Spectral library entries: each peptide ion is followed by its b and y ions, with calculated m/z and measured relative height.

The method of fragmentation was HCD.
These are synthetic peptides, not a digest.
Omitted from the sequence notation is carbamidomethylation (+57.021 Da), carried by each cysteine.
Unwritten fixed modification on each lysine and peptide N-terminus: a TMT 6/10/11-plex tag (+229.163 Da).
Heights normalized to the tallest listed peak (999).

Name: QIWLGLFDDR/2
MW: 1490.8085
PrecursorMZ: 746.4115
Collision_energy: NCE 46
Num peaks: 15
175.119 999 y1
290.146 859 y2
358.229 989 b1
405.173 50 y3
471.313 490 b2
552.241 30 y4
657.392 240 b3
665.325 20 y5
722.347 70 y6
770.476 80 b4
827.498 160 b5
835.431 60 y7
940.582 10 b6
1021.510 50 y8
1134.594 30 y9

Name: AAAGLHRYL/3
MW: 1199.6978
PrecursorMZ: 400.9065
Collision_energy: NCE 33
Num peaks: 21
132.102 20 y1
294.666 549 y4(2+)
295.165 200 y2
301.207 190 b1
351.208 60 y5(2+)
372.244 569 b2
375.727 30 b6(2+)
379.719 50 y6(2+)
415.238 20 y7(2+)
443.282 350 b3
450.756 20 y8(2+)
451.266 250 y3
453.777 100 b7(2+)
500.303 999 b4
535.309 10 b8(2+)
588.325 500 y4
613.387 120 b5
701.409 40 y5
758.431 60 y6
829.468 20 y7
900.505 10 y8

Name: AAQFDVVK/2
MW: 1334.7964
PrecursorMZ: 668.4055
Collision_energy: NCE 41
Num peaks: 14
301.207 490 b1
372.244 370 b2
376.276 639 y1
475.344 370 y2
500.303 410 b3
574.413 470 y3
647.371 120 b4
689.440 170 y4
762.398 999 b5
836.508 160 y5
861.467 330 b6
960.535 190 b7
964.567 90 y6
1035.604 130 y7

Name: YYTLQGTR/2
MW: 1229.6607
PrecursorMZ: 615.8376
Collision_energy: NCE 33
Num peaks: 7
175.119 999 y1
393.234 666 b1
556.297 333 b2
657.345 666 b3
770.429 666 b4
838.442 666 y7
898.487 333 b5

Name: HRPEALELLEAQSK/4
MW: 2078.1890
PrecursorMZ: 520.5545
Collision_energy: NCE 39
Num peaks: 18
232.158 30 y2(2+)
367.229 30 b1
375.216 40 b4(2+)
376.276 380 y1
410.735 40 b5(2+)
463.308 649 y2
467.277 90 b6(2+)
531.798 999 b7(2+)
588.340 899 b8(2+)
591.366 170 y3
644.882 350 b9(2+)
662.403 80 y4
709.404 290 b10(2+)
744.922 20 b11(2+)
791.446 20 y5
933.547 10 b6
1062.589 100 b7
1175.673 60 b8

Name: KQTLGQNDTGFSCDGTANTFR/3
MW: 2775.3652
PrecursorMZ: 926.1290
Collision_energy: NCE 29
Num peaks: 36
175.119 174 y1
322.187 87 y2
358.247 87 b2(2+)
408.771 217 b3(2+)
423.235 43 y3
465.313 217 b4(2+)
493.824 174 b5(2+)
537.278 43 y4
557.853 348 b6(2+)
587.428 87 b1
608.315 130 y5
614.874 217 b7(2+)
672.388 999 b8(2+)
709.363 43 y6
715.487 87 b2
722.912 261 b9(2+)
751.422 391 b10(2+)
766.384 782 y7
816.534 43 b3
824.957 217 b11(2+)
868.473 87 b12(2+)
881.411 217 y8
929.618 87 b4
986.640 87 b5
1006.001 217 b14(2+)
1041.442 261 y9
1114.698 87 b6
1128.474 434 y10
1275.542 130 y11
1301.634 130 b20(2+)
1332.564 348 y12
1343.768 87 b8
1433.611 348 y13
1548.638 87 y14
1662.681 87 y15
1847.761 43 y17